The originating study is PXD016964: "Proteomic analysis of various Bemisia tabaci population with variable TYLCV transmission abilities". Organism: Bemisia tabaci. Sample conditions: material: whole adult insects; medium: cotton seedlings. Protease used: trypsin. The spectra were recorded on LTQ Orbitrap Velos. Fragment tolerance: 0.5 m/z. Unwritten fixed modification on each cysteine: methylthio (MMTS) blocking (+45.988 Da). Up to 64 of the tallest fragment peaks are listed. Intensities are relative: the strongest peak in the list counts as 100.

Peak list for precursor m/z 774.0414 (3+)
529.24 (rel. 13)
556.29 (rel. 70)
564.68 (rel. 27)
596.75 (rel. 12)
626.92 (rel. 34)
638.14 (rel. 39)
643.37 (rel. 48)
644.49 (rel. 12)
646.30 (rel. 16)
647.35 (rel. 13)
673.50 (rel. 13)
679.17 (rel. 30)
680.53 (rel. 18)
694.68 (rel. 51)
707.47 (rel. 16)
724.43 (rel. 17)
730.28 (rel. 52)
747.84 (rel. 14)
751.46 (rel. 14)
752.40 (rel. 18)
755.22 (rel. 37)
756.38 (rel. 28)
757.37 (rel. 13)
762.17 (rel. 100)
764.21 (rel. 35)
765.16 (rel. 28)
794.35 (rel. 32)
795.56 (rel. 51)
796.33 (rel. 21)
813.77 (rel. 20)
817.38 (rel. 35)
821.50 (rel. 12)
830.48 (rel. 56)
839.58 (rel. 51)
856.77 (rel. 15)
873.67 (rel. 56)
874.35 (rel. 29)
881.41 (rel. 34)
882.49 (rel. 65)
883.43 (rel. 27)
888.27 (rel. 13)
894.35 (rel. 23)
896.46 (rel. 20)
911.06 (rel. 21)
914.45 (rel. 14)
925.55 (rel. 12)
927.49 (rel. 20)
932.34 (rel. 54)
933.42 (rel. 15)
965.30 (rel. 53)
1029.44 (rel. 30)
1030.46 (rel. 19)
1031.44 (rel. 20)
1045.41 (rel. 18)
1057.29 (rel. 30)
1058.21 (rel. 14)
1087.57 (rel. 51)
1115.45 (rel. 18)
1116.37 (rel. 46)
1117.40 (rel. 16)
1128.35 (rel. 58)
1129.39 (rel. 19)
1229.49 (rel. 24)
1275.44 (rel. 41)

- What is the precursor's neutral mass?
  Applying (m/z − 1.00728) × 3 yields 2319.102 Da.

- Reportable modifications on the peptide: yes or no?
  Negative.

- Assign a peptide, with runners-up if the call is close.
  NPEYFTAAYAFIDSSSPAQLK
Estimated probability: 0.99

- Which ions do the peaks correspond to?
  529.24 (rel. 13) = n/a
556.29 (rel. 70) = y5+
564.68 (rel. 27) = b10++
596.75 (rel. 12) = y11++
626.92 (rel. 34) = n/a
638.14 (rel. 39) = b11++
643.37 (rel. 48) = y6+
644.49 (rel. 12) = y6+ isotope
646.30 (rel. 16) = n/a
647.35 (rel. 13) = n/a
673.50 (rel. 13) = n/a
679.17 (rel. 30) = n/a
680.53 (rel. 18) = n/a
694.68 (rel. 51) = b12++
707.47 (rel. 16) = n/a
724.43 (rel. 17) = n/a
730.28 (rel. 52) = y7+
747.84 (rel. 14) = n/a
751.46 (rel. 14) = n/a
752.40 (rel. 18) = b13++
755.22 (rel. 37) = n/a
756.38 (rel. 28) = n/a
757.37 (rel. 13) = n/a
762.17 (rel. 100) = n/a
764.21 (rel. 35) = n/a
765.16 (rel. 28) = n/a
794.35 (rel. 32) = n/a
795.56 (rel. 51) = b14++
796.33 (rel. 21) = n/a
813.77 (rel. 20) = n/a
817.38 (rel. 35) = y8+
821.50 (rel. 12) = n/a
830.48 (rel. 56) = b15-H2O++
839.58 (rel. 51) = b15++
856.77 (rel. 15) = n/a
873.67 (rel. 56) = n/a
874.35 (rel. 29) = n/a
881.41 (rel. 34) = n/a
882.49 (rel. 65) = n/a
883.43 (rel. 27) = n/a
888.27 (rel. 13) = n/a
894.35 (rel. 23) = b8+
896.46 (rel. 20) = n/a
911.06 (rel. 21) = n/a
914.45 (rel. 14) = n/a
925.55 (rel. 12) = n/a
927.49 (rel. 20) = n/a
932.34 (rel. 54) = y9+
933.42 (rel. 15) = y9+ isotope
965.30 (rel. 53) = n/a
1029.44 (rel. 30) = n/a
1030.46 (rel. 19) = n/a
1031.44 (rel. 20) = n/a
1045.41 (rel. 18) = y10+
1057.29 (rel. 30) = b9+
1058.21 (rel. 14) = b9+ isotope
1087.57 (rel. 51) = b20++
1115.45 (rel. 18) = n/a
1116.37 (rel. 46) = n/a
1117.40 (rel. 16) = n/a
1128.35 (rel. 58) = b10+
1129.39 (rel. 19) = b10+ isotope
1229.49 (rel. 24) = n/a
1275.44 (rel. 41) = b11+

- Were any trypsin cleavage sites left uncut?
  No missed cleavages.